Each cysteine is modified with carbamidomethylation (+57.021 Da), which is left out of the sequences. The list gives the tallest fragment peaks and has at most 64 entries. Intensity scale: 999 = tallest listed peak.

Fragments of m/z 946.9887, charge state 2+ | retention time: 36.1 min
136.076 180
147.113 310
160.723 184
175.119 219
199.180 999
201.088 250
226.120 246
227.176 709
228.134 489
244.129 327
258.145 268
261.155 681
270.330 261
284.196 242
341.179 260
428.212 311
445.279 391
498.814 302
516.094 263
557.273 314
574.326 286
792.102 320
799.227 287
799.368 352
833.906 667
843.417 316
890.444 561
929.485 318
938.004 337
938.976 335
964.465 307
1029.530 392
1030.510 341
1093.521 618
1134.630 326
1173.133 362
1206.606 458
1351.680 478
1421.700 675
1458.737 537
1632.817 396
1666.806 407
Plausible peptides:
#1 ILGSTGGTIEDM(+15.99)KEAINK 99%
Modified residues: oxidation on M12
Formula: C79H137N21O30S
Monoisotopic mass: 1891.9561 Da
Precursor mass error: +3.6 ppm
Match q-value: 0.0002
Organism: Anaerostipes caccae
Neutral mass: 1891.963 Da
Residues whose order the peaks leave open: S4-T5, G6-T8, D11-K13, A15-I16
Assigned peaks:
147.113  y1
199.180  a2
201.088  EA internal
227.176  b2
228.134  IN internal
244.129  y2-NH3
258.145  KE internal
261.155  y2
284.196  b3
428.212  EAIN internal
445.279  y4
574.326  y5
833.906  y16^2
890.444  y17^2
929.485  b10
964.465  y8
1093.521  y9
1206.606  y10
1421.700  y13
1458.737  y14-CH4SO
1632.817  b16
1666.806  y16

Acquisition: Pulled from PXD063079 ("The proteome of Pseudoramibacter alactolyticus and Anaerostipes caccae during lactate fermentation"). Organisms in this study: Anaerostipes caccae and Pseudoramibacter alactolyticus. Recorded for this sample: material: cells; time: mid-exponential phase. The digesting enzyme was trypsin. Acquired on Q Exactive with HCD.